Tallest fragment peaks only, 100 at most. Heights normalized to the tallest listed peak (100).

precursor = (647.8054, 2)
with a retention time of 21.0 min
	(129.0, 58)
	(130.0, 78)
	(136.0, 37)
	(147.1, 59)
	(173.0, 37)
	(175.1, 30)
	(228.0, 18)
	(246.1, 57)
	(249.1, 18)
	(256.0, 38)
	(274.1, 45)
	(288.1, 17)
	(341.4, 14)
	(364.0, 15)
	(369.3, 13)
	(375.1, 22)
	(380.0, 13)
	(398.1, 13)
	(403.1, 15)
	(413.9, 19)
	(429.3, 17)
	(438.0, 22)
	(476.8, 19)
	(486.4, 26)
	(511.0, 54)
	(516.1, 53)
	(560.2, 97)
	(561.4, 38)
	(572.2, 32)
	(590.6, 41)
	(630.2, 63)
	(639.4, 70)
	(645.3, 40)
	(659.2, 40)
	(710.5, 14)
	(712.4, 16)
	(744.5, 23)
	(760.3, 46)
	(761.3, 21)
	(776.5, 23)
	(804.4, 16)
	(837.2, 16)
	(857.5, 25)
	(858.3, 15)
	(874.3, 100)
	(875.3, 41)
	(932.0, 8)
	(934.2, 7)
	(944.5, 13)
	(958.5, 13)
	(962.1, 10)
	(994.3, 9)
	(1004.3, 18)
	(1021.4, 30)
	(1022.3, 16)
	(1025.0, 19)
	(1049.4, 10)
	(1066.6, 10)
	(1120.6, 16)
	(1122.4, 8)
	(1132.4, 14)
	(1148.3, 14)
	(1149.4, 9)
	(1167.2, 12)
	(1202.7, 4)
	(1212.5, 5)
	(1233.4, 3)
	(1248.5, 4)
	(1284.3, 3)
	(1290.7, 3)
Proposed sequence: DGTFNDENRVK (almost certain)
Mods: none
Molecular formula: C53H83N17O21
Calculated mass: 1293.5949 Da
Explained intensity: 49%
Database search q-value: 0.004
Measured neutral mass: 1293.596 Da
Termini: one end was not made by the enzyme
Peak labels: y1 (147.1), y2 (246.1), y4 (516.1), y5 (645.3), y6 (760.3), y7 (874.3), y8 (1021.4), y8^2 (511.0), y9 (1122.4), y10^2 (590.6), b2 (173.0), b3 (274.1), b9 (1049.4), b10 (1148.3), y1-18 (129.0), y1-17 (130.0), y2-18 (228.0), y8-17 (1004.3), b3-18 (256.0), b4-18 (403.1), y6 13C (761.3), y7 13C (875.3), y8 13C (1022.3), b10 13C (1149.4)

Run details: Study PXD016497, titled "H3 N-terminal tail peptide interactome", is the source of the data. The sample was obtained from Xenopus laevis. The sample: material: egg extract; extract: biotinylated H3.3 N-terminal tail peptide pull-down, streptavidin beads. Protease: trypsin. These are HCD spectra acquired on Orbitrap Fusion. Low-resolution MS/MS; allow 0.5 m/z on fragment masses.